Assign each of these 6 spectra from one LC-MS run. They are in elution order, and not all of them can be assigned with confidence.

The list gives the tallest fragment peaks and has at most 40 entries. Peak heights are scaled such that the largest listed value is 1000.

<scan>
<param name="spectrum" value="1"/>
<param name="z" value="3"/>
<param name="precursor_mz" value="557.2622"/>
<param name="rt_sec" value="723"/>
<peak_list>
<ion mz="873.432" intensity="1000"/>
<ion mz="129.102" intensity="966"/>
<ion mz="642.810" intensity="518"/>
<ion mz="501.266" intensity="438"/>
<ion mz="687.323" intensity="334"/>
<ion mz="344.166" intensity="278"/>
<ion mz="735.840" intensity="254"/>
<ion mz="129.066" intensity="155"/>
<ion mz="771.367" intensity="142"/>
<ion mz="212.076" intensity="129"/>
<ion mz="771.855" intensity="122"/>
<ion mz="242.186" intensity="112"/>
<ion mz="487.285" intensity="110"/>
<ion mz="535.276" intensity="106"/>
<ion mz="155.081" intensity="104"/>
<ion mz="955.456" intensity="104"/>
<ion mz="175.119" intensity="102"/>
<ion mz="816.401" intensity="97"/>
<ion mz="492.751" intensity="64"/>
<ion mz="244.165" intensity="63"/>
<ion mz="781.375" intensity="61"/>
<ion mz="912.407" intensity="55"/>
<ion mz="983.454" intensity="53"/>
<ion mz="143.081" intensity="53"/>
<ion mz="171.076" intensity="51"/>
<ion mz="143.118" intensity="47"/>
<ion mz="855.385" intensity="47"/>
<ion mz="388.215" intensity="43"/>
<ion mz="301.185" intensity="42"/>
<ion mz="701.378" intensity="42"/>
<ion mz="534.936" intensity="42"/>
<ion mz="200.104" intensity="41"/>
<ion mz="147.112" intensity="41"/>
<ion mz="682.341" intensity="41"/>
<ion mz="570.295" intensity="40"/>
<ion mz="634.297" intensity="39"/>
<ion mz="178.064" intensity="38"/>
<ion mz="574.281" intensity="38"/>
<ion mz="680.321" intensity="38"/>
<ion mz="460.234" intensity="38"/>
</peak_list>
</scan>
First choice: GAAGEP[+15.9949]GRDGVP[+15.9949]GGPGMR [35%]; or none of these [65%]
Labelled peaks:
129.066,b2
175.119,y1
200.104,b3
344.166,y7++
460.234,y4
574.281,y6
634.297,y13-NH3++
642.810,y13++
687.323,y7
735.840,y15++
771.367,y16++
955.456,a11
983.454,b11

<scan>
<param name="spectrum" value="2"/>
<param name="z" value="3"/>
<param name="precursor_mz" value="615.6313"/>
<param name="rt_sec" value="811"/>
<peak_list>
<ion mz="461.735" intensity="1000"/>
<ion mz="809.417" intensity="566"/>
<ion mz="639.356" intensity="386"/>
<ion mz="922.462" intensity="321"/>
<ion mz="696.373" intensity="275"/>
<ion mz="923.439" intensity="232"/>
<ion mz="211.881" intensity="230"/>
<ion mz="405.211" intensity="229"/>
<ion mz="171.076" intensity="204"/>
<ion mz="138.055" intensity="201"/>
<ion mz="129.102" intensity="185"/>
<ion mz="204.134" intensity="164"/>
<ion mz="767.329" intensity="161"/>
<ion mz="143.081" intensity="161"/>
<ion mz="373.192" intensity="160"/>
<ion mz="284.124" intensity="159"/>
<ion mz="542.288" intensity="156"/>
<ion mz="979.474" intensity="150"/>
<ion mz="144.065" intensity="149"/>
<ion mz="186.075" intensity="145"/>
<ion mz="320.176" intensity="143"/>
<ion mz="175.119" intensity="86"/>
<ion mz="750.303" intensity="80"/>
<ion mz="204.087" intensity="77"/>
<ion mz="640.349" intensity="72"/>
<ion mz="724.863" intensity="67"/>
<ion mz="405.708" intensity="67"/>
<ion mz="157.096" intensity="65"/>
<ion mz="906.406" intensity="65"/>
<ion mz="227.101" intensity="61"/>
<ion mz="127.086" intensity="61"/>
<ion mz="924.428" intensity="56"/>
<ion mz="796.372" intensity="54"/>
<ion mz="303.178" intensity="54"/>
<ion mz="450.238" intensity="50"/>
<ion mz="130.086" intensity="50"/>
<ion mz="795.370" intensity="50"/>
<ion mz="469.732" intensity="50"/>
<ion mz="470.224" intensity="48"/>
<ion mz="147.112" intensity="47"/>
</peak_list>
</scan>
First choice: VGPP[+15.9949]GP[+15.9949]SGNAGP[+15.9949]P[+15.9949]GPP[+15.9949]GPAGK [55%]; or VGP[+15.9949]P[+15.9949]GPSGNAGP[+15.9949]P[+15.9949]GPP[+15.9949]GPAGK [10%]; or none of these [35%]
Same sequence; the site is what is uncertain.
Labelled peaks, taking the likeliest candidate:
129.102,a2
130.086,y1-NH3
143.081,int. P[+15.9949]G-CO
147.112,y1
157.096,b2
171.076,int. P[+15.9949]G
204.134,y2
227.101,int. P[+15.9949]P[+15.9949]
284.124,int. P[+15.9949]GP[+15.9949]
320.176,y7++
405.211,y9++
461.735,y10++
542.288,y6
639.356,y7
696.373,y8
795.370,b9
796.372,y18++
809.417,y9
906.406,b11-NH3
922.462,y10
923.439,b11
979.474,y11

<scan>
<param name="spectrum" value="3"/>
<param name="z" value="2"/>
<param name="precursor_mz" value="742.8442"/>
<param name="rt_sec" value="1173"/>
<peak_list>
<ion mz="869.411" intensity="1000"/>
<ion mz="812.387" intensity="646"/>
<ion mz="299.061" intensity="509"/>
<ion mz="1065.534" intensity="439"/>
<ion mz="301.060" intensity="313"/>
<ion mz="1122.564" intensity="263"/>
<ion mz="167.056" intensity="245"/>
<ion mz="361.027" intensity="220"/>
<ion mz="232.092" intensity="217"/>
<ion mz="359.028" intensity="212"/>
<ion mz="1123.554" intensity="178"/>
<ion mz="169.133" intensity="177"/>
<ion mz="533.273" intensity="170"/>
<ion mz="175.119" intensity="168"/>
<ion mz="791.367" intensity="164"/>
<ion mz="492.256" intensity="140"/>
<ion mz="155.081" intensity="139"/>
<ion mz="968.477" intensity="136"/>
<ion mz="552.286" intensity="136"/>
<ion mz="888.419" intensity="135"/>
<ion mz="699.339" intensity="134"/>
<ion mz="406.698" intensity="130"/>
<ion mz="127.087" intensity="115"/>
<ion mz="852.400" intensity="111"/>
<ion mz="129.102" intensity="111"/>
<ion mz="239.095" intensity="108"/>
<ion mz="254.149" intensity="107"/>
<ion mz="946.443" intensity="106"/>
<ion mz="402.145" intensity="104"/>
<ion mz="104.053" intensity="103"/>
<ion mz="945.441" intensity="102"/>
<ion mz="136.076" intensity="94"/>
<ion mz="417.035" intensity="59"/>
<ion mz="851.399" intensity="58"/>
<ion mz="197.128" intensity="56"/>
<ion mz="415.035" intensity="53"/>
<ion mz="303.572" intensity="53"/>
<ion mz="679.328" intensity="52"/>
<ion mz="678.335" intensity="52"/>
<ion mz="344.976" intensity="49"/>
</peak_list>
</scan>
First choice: SGSMGPVGP[+15.9949]P[+15.9949]GPAGER [65%]; or none of these [35%]
Labelled peaks:
104.053,imm(M)
127.087,int. GP-CO
155.081,int. GP
169.133,int. PV-CO
175.119,y1
197.128,int. PV
232.092,b3
254.149,int. GPV
402.145,b5-H2O
406.698,y8++
533.273,y11++
699.339,y7
812.387,y8
851.399,y9-H2O
869.411,y9
968.477,y10
1065.534,y11

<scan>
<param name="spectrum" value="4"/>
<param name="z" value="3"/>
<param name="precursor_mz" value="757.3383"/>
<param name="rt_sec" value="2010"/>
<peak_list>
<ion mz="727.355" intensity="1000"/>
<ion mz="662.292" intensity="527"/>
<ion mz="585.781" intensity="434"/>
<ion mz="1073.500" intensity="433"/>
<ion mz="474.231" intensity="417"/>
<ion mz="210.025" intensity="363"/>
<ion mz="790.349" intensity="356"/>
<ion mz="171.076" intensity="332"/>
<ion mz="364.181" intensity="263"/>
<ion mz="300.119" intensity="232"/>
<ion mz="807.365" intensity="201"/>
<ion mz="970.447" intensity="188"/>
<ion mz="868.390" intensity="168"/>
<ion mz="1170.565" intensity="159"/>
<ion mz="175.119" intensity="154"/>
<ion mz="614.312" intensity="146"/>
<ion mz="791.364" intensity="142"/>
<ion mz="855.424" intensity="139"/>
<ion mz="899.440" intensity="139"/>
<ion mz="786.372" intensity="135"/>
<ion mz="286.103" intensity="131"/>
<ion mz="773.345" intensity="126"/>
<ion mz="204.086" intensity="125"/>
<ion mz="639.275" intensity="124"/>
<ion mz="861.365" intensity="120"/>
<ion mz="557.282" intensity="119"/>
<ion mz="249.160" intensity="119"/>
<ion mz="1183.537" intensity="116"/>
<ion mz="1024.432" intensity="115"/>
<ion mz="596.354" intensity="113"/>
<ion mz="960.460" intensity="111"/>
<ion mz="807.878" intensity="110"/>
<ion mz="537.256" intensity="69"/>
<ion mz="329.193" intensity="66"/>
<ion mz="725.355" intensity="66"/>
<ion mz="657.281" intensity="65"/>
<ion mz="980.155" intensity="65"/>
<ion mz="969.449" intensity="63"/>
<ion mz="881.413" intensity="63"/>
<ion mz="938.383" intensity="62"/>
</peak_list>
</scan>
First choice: GSP[+15.9949]GPSGTP[+15.9949]GDTGPP[+15.9949]GLQGMP[+15.9949]GER [35%]; or none of these [65%]
Labelled peaks:
175.119,y1
286.103,int. P[+15.9949]GD
300.119,int. P[+15.9949]GE
474.231,y4
537.256,y10++
585.781,y11++
639.275,b8-H2O
657.281,b8
662.292,y6
790.349,y7
807.365,y16++
960.460,y9
969.449,y20-H2O++
1073.500,y10
1170.565,y11

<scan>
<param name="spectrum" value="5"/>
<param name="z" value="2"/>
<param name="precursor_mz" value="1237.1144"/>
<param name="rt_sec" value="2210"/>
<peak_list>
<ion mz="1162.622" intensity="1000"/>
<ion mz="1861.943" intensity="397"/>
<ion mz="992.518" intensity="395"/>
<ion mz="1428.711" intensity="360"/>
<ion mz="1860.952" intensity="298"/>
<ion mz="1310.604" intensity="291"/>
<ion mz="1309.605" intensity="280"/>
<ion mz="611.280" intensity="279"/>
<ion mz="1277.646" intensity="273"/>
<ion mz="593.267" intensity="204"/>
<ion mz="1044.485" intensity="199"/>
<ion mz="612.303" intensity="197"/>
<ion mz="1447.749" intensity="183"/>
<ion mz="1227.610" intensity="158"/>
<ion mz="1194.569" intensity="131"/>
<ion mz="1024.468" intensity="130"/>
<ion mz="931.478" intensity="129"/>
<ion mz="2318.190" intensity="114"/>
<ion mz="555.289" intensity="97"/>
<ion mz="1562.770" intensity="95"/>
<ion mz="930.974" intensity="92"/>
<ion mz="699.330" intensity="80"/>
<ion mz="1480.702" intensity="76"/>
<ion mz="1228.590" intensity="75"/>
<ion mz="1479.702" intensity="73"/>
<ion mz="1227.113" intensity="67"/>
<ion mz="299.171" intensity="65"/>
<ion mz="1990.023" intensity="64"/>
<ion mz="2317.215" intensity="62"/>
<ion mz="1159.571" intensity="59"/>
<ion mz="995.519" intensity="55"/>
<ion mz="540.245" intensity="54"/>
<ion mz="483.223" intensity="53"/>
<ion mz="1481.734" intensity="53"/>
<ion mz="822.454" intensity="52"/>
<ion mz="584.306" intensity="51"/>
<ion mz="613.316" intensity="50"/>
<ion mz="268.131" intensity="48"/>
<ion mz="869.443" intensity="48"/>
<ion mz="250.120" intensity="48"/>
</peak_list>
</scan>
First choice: GARGP[+15.9949]TGKP[+15.9949]GPKGTSGGDGPPGPPGER [20%]; or GARGP[+15.9949]TGKPGPKGTSGGDGPP[+15.9949]GPPGER [5%]; or none of these [75%]
Same sequence; the site is what is uncertain.
Labelled peaks, taking the likeliest candidate:
268.131,int. P[+15.9949]GP
555.289,y5
612.303,y6
613.316,b7
930.974,y20++
931.478,b21++
1228.590,prec-NH3++
1277.646,b14-NH3
1562.770,y17
1860.952,y20
1861.943,b21

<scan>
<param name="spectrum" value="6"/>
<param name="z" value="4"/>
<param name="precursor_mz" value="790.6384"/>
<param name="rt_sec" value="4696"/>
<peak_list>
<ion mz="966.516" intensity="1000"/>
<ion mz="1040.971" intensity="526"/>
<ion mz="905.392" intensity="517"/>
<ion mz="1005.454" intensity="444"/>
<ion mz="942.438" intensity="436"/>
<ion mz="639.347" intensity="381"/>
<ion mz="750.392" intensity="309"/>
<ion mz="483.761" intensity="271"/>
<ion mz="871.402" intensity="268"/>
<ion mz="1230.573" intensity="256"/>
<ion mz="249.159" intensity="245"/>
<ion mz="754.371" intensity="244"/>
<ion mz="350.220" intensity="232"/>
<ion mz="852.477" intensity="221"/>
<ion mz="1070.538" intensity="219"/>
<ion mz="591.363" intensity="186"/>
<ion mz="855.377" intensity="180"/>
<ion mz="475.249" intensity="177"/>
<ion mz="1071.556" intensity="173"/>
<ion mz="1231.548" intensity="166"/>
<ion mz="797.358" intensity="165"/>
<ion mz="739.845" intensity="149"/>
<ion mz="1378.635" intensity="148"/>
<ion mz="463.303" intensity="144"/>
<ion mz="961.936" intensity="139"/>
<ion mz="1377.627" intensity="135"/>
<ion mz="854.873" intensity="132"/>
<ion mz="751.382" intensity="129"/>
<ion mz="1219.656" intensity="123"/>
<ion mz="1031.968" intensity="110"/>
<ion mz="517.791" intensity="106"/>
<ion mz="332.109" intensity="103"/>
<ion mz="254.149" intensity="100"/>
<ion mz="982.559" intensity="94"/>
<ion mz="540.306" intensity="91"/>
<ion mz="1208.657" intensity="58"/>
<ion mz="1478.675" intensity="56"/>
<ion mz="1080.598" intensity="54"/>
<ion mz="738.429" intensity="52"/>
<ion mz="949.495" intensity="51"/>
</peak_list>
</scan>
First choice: VIHLQFNNIASITDDTFC[+57.0215]KAN[+0.9840]DTSYIR at M+2 [75%]; or VIHLQFNNIASITDDTFC[+57.0215]KANDTSYIR at M+3 [15%]
Either deamidation, or the instrument picked a heavier isotope.
Protein's organism: Homo sapiens
Labelled peaks, taking the likeliest candidate:
332.109,int. TDD
350.220,b3
463.303,b4
475.249,b8-NH3++
483.761,b8++
540.306,b9++
591.363,b5
639.347,y5
738.429,b6
754.371,y6
852.477,b7
949.495,b8-NH3
966.516,b8
1219.656,b11-H2O

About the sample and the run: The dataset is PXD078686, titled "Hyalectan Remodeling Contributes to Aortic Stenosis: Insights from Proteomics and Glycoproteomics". Source organism: Homo sapiens. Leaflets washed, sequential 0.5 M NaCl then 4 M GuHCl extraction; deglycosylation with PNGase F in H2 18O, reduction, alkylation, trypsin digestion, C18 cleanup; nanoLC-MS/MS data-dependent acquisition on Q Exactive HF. Sample conditions: material: aortic valve leaflet; extract: 4 M guanidine hydrochloride extract (core matrisome), deglycosylated. Proteins were cut into peptides with trypsin. The instrument was Q Exactive HF, and the fragmentation method was HCD.